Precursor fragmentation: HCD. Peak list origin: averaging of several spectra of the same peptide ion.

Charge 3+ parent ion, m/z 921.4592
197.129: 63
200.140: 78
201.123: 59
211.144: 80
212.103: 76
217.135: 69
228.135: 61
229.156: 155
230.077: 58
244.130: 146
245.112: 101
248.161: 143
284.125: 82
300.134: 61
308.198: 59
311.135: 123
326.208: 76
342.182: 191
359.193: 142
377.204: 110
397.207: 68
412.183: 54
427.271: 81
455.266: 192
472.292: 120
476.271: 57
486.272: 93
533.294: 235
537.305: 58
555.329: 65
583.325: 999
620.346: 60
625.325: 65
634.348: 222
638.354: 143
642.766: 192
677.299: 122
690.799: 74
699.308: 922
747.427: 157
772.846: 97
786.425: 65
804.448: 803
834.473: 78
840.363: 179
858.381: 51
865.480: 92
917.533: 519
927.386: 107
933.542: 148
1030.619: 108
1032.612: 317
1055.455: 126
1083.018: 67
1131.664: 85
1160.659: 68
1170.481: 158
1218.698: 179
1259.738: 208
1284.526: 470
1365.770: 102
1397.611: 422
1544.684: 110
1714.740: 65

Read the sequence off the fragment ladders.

The neutral mass calculated from the precursor m/z 921.4592 and charge 3+ is 2761.356 Da.

y ladder as read from the C-terminus, with water plus a proton (19.018) as the base:
y2 248.161: +229.143 = a mass that would fit K + T
y3 377.204: +129.043 = E
y4 476.271: +99.067 = V
y5 533.294: +57.023 = G
y6 634.348: +101.054 = T
y7 747.427: +113.079 = L/I
y8 804.448: +57.021 = G
y9 917.533: +113.085 = L/I
y10 1030.619: +113.086 = L/I
y11 1131.664: +101.045 = T
y12 1218.698: +87.034 = S
y13 1365.770: +147.072 = F
Between the last y ion and the whole peptide (MH+): 1396.59 = an unresolved gap

b series, N-terminal residue first, counted from a proton (1.007):
b 311.135: +310.128 = a mass that would fit F + Y
b 412.183: +101.048 = T
b 677.299: +265.116 = a mass that would fit H + Q
b 840.363: +163.064 = Y
b 927.386: +87.023 = S
b 1055.455: +128.069 = Q
b 1170.481: +115.026 = D
b 1284.526: +114.045 = N
b 1397.611: +113.085 = L/I
b 1544.684: +147.073 = F

Result: [310.128 Da]T[265.116 Da]YSQDNLFSTLLGLTGVE[229.143 Da], incomplete where a mass is shown. L stands for leucine or isoleucine, which have the same mass.

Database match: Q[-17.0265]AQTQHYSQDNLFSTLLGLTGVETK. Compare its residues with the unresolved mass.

The gap of 310.128 is Q[-17.0265]AQ, calculated 310.128.
The gap of 265.116 is QH, calculated 265.117.
The gap of 229.143 is TK, calculated 229.143.
Total: 2761.356 Da calculated, 2761.356 Da from the precursor.

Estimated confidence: 99%
What each peak is: int. NL-CO (200.140), int. NL (228.135), int. DN (230.077), y2 (248.161), b3 (311.135), y3-H2O (359.193), y3 (377.204), b4 (412.183), y4 (476.271), y5 (533.294), y6 (634.348), b11 2+ (642.766), b6 (677.299), b12-NH3 2+ (690.799), b12 2+ (699.308), y7 (747.427), b13 2+ (772.846), y8 (804.448), b7 (840.363), y9 (917.533), b8 (927.386), y10 (1030.619), b9 (1055.455), y11 (1131.664), b10 (1170.481), y12 (1218.698), b11 (1284.526), y13 (1365.770), b12 (1397.611), b13 (1544.684), b15-H2O (1714.740)